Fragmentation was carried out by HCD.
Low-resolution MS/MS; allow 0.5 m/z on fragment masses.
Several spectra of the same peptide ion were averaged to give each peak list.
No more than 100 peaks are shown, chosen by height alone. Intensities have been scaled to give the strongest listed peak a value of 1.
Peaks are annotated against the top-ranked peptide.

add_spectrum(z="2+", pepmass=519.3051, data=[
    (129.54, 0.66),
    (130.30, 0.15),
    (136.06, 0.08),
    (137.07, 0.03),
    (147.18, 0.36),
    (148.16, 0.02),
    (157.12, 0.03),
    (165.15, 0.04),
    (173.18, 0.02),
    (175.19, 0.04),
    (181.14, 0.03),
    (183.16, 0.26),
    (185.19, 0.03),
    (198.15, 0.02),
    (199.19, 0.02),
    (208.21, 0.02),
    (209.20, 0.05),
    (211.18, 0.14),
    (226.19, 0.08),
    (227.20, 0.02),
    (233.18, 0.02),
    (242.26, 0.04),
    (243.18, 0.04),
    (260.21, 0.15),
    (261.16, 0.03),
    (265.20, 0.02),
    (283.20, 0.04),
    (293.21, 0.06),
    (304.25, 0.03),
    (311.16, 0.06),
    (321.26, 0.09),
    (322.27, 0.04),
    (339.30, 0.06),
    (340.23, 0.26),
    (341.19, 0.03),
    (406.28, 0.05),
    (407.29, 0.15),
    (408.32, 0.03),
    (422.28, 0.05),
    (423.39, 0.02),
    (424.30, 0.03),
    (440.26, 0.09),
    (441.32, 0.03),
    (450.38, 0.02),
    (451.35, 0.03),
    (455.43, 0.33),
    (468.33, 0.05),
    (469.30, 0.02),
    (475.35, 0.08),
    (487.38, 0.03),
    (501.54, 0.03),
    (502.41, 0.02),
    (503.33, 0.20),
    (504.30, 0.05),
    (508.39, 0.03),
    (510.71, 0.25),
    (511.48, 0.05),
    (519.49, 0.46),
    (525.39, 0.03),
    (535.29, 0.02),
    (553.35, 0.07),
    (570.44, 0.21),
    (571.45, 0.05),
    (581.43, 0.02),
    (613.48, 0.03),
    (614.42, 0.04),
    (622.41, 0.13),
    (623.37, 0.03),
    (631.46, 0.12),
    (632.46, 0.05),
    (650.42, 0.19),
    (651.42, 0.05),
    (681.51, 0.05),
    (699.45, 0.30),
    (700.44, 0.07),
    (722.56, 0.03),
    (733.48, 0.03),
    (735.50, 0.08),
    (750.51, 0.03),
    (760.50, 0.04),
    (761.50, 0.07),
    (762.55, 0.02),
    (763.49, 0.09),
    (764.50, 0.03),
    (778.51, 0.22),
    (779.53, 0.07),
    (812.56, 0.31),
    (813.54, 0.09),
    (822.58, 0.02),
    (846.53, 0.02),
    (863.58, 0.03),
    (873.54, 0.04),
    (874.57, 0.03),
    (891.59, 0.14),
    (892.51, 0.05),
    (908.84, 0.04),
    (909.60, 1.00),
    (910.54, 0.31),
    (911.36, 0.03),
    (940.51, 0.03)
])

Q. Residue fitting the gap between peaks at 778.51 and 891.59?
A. It works out to 113.08, which fits leucine or isoleucine (L/I) (residue mass 113.08).

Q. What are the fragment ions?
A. 147.18 y1 +K, 260.21 y2 +L, 407.29 y3 +F, 570.44 y4 +Y, 699.45 y5 +E, 812.56 y6 +I, 909.60 y7 +P, 455.43 y7++, 226.19 b2 +KP, 339.30 b3 +I, 468.33 b4 +E, 631.46 b5 +Y, 778.51 b6 +F, 891.59 b7 +L, 242.26 y2-H2O, 553.35 y4-NH3, 681.51 y5-H2O, 208.21 b2-H2O, 209.20 b2-NH3, 321.26 b3-H2O, 450.38 b4-H2O, 451.35 b4-NH3, 613.48 b5-H2O, 614.42 b5-NH3, 760.50 b6-H2O, 761.50 b6-NH3, 873.54 b7-H2O, 198.15 a2, 510.71 precursor-H2O++, 136.06 imm. Y, 408.32 y3 13C, 571.45 y4 13C, 632.46 b5 13C, 700.44 y5 13C, 762.55 b6-NH3 13C, 779.53 b6 13C, 813.54 y6 13C, 910.54 y7 13C

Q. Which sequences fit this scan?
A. KPIEYFLK 0.99

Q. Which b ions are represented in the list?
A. b2, b3, b4, b5, b6 and b7.

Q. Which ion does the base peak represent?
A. The peak at m/z 909.60 is y7: the last 7 residues (PIEYFLK), charge 1+.

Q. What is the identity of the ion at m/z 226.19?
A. At m/z 226.19: b2, corresponding to the first 2 residues (KP), charge 1+.